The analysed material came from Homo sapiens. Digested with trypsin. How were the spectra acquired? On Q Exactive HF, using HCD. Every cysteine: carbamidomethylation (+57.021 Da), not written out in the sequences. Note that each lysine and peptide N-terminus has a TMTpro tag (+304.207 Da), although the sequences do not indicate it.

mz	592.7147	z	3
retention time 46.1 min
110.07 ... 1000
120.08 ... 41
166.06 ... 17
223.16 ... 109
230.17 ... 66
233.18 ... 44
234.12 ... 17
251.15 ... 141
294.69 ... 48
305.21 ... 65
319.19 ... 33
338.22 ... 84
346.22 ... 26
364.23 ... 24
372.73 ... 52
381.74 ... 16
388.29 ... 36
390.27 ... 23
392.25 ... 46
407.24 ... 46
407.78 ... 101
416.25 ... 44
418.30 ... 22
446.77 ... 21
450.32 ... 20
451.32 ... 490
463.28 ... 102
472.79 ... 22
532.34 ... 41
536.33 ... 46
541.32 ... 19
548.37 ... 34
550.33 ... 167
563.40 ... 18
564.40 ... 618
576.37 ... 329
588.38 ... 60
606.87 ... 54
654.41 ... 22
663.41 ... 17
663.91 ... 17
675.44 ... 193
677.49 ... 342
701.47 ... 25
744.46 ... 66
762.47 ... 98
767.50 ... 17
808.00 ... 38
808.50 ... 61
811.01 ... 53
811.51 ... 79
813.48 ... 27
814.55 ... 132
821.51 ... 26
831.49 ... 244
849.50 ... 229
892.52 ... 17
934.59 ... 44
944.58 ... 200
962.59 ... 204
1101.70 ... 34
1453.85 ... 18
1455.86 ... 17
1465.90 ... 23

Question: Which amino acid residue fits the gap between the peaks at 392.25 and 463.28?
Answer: The separation is 71.03, consistent with alanine (A) at residue mass 71.04.

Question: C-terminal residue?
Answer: That is lysine (K).

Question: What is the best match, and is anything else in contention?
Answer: SALVSSLHLLK
How sure: 99%
Also possible: none found

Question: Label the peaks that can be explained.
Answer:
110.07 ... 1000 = imm. H
120.08 ... 41 = ?
166.06 ... 17 = ?
223.16 ... 109 = internal LH-CO
230.17 ... 66 = ?
233.18 ... 44 = ?
234.12 ... 17 = ?
251.15 ... 141 = internal LH
294.69 ... 48 = ?
305.21 ... 65 = tag ion
319.19 ... 33 = ?
338.22 ... 84 = ?
346.22 ... 26 = ?
364.23 ... 24 = internal LHL
372.73 ... 52 = ?
381.74 ... 16 = ?
388.29 ... 36 = ?
390.27 ... 23 = ?
392.25 ... 46 = b1
407.24 ... 46 = ?
407.78 ... 101 = y4^2+
416.25 ... 44 = ?
418.30 ... 22 = ?
446.77 ... 21 = ?
450.32 ... 20 = ?
451.32 ... 490 = y1
463.28 ... 102 = b2
472.79 ... 22 = ?
532.34 ... 41 = ?
536.33 ... 46 = ?
541.32 ... 19 = b8-H2O^2+
548.37 ... 34 = a3
550.33 ... 167 = b8^2+
563.40 ... 18 = ?
564.40 ... 618 = y2
576.37 ... 329 = b3
588.38 ... 60 = ?
606.87 ... 54 = b9^2+
654.41 ... 22 = b10-H2O^2+
663.41 ... 17 = b10^2+
663.91 ... 17 = b10^2+ M+1
675.44 ... 193 = b4
677.49 ... 342 = y3
701.47 ... 25 = ?
744.46 ... 66 = b5-H2O
762.47 ... 98 = b5
767.50 ... 17 = ?
808.00 ... 38 = ?
808.50 ... 61 = ?
811.01 ... 53 = ?
811.51 ... 79 = ?
813.48 ... 27 = ?
814.55 ... 132 = y4
821.51 ... 26 = a6
831.49 ... 244 = b6-H2O
849.50 ... 229 = b6
892.52 ... 17 = ?
934.59 ... 44 = a7
944.58 ... 200 = b7-H2O
962.59 ... 204 = b7
1101.70 ... 34 = y7
1453.85 ... 18 = ?
1455.86 ... 17 = ?
1465.90 ... 23 = ?

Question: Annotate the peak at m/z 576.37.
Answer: m/z 576.37 is b3: the first 3 residues (SAL), charge 1+.

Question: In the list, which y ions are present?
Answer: y1, y2, y3, y4 and y7.